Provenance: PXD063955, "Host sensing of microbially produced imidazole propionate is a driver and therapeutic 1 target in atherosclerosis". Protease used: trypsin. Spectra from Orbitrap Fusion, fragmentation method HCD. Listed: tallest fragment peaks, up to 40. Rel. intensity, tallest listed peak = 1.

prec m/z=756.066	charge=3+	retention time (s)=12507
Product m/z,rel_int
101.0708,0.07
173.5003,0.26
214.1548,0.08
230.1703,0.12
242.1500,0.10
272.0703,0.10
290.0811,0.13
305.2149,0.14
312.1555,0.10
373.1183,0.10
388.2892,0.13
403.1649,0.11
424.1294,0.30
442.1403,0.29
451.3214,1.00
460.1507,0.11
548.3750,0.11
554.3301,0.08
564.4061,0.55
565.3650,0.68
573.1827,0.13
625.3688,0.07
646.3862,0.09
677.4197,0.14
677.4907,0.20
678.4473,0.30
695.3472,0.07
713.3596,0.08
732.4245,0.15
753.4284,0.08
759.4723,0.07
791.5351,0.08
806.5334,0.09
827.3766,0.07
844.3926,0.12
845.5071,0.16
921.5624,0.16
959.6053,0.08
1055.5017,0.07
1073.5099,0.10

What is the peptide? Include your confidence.
QLSAQGQMTQLC(+57.02)ELINK(+304.21) [0.99]

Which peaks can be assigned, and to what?
| m/z | ion |
|---|---|
| 101.07 | a1 |
| 214.15 | a2 |
| 242.15 | b2 |
| 272.07 | int(C(+57.02)E-H2O) |
| 290.08 | int(C(+57.02)E) |
| 305.21 | whole tag |
| 312.16 | b3-NH3 |
| 403.16 | int(LC(+57.02)E) |
| 451.32 | y1 |
| 565.37 | y2 |
| 678.45 | y3 |
| 695.35 | b7-H2O |
| 713.36 | b7 |
| 791.54 | y4 |
| 827.38 | b8-NH3 |
| 844.39 | b8 |
| 1055.50 | b10-H2O |
| 1073.51 | b10 |